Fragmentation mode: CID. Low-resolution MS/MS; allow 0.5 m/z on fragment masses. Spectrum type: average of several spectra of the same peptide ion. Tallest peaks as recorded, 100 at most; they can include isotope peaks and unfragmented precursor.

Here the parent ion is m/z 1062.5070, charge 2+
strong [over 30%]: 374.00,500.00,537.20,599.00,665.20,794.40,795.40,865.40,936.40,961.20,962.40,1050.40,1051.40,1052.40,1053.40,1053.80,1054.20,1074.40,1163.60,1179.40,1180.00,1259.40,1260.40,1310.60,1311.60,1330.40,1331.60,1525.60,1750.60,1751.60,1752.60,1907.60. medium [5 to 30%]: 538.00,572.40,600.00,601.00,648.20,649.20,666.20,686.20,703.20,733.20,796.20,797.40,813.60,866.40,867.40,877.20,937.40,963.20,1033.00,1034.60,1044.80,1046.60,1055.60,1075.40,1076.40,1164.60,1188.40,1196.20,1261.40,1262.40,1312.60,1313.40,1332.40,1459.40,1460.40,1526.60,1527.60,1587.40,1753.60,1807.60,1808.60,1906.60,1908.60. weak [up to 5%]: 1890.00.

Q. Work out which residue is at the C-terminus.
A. Lysine, symbol K.

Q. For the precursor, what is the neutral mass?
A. 2122.999 Da, calculated as (m/z − 1.00728) × 2.

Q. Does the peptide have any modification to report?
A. Yes, the peptide is modified: cyclisation to pyroglutamate on Q1.

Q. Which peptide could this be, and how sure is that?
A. Q[-17.0265]MEQVSQFLNAAEQYGVAK [near certain, 99%]

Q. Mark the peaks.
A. 374.00 -> y(4); 537.20 -> y(5); 665.20 -> y(6); 794.40 -> y(7); 865.40 -> y(8); 936.40 -> y(9); 1050.40 -> y(10); 1163.60 -> y(11); 1310.60 -> y(12); 1525.60 -> y(14); 877.20 -> y(16)(2+); 500.00 -> b(4); 599.00 -> b(5); 686.20 -> b(6); 961.20 -> b(8); 1074.40 -> b(9); 1188.40 -> b(10); 1259.40 -> b(11); 1330.40 -> b(12); 1459.40 -> b(13); 1587.40 -> b(14); 1750.60 -> b(15); 1807.60 -> b(16); 1906.60 -> b(17); 648.20 -> y(6)-17; 1313.40 -> b(12)-17; 1053.40 -> parent-18(2+); 1054.20 -> parent-17(2+); 600.00 -> b(5) M+1; 649.20 -> y(6)-17 M+1; 795.40 -> y(7) M+1; 866.40 -> y(8) M+1; 937.40 -> y(9) M+1; 1051.40 -> y(10) M+1; 1075.40 -> b(9) M+1; 1164.60 -> y(11) M+1; 1260.40 -> b(11) M+1; 1311.60 -> y(12) M+1; 1331.60 -> b(12) M+1; 1460.40 -> b(13) M+1; 1526.60 -> y(14) M+1; 1751.60 -> b(15) M+1; 1808.60 -> b(16) M+1; 1907.60 -> b(17) M+1

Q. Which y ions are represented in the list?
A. y4, y5, y6, y7, y8, y9, y10, y11, y12, y14 and y16.

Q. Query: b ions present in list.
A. b4, b5, b6, b8, b9, b10, b11, b12, b13, b14, b15, b16 and b17.

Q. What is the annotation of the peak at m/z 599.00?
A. m/z 599.00 is due to b(5), that is, the first 5 residues (QMEQV), charge 1+.